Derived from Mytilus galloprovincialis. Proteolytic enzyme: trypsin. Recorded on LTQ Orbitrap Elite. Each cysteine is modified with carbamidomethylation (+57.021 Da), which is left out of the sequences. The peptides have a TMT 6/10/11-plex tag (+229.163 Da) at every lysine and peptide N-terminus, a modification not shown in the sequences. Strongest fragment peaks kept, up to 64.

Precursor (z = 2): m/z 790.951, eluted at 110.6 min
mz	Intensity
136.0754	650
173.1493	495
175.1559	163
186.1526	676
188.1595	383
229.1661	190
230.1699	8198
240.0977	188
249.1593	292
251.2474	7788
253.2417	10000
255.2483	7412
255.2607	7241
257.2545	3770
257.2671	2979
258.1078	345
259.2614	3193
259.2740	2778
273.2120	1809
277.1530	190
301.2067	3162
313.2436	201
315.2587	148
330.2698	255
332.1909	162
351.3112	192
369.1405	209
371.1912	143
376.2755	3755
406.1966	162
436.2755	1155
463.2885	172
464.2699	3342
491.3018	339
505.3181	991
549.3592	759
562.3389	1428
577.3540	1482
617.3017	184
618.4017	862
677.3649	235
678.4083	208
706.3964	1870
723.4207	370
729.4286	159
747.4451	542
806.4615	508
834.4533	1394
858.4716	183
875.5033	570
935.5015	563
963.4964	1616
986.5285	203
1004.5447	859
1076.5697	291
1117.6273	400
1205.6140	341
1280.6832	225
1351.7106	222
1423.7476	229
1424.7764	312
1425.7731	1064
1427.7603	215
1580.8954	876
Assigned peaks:
| m/z | ion |
|---|---|
| 376.2755 | y1 |
| 505.3181 | y2 |
| 618.4017 | y3 |
| 747.4451 | y4 |
| 875.5033 | y5 |
| 1004.5447 | y6 |
| 1117.6273 | y7 |
| 1280.6832 | y8 |
| 301.2067 | b1 |
| 464.2699 | b2 |
| 577.3540 | b3 |
| 706.3964 | b4 |
| 834.4533 | b5 |
| 963.4964 | b6 |
| 1205.6140 | b8 |
| 729.4286 | y4-H2O |
| 858.4716 | y5-NH3 |
| 986.5285 | y6-H2O |
| 273.2120 | a1 |
| 436.2755 | a2 |
| 549.3592 | a3 |
| 806.4615 | a5 |
| 935.5015 | a6 |
| 1580.8954 | parent |
| 371.1912 | IEQ internal |
| 406.1966 | YIE internal |
| 136.0754 | imm(Y) |
| 230.1699 | cleaved tag |
Candidate sequences:
- AYIEQQ(+0.98)IQ(+0.98)K [99%]
Calculated monoisotopic mass: 1579.8863 Da
Bonds covered: 8 of 8
Order taken from the database: none